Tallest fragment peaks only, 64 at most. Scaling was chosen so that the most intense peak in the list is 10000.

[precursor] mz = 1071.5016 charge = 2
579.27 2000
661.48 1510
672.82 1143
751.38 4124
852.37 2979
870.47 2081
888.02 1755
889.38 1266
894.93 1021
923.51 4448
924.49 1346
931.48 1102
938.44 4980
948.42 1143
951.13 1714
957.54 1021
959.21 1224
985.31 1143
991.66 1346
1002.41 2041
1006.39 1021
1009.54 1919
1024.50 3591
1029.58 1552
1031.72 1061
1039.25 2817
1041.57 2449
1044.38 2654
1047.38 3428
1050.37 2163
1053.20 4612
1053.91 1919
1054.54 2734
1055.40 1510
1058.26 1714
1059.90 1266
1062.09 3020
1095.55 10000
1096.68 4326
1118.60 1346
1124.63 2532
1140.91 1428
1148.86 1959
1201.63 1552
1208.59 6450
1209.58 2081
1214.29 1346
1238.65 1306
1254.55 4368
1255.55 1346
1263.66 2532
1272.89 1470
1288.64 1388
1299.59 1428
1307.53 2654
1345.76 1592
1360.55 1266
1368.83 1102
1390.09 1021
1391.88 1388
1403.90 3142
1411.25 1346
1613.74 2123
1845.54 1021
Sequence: IDSSGVM[+15.9949]EVIATATGN[+0.9840]GSSSNK - 0.85 / something else - 0.15
PTMs: oxidation on M7 and deamidation on N16 | Chemical formula: C85H144N24O38S | Theoretical neutral mass: 2140.9794 Da | Matched intensity: 41% | Backbone bonds with an ion: 10 of 21
Marked peaks:
m/z 579.27: y6
m/z 751.38: y8
m/z 852.37: y9
m/z 923.51: y10
m/z 1024.50: y11
m/z 1095.55: y12
m/z 1208.59: y13
m/z 1307.53: y14
m/z 870.47: y18²⁺
m/z 957.54: y20²⁺
m/z 1047.38: b10
m/z 1118.60: b11
m/z 1029.58: b10-H2O
m/z 1201.63: b12-H2O
m/z 1062.09: prec-H2O²⁺
m/z 924.49: y10 isotope
m/z 1096.68: y12 isotope
m/z 1209.58: y13 isotope

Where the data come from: Species listed for the study: Bathymodiolus thermophilus and Bathymodiolus azoricus. Experimental condition: material: gill tissue. Protein cleavage by trypsin. Low-resolution MS/MS; allow 0.5 m/z on fragment masses.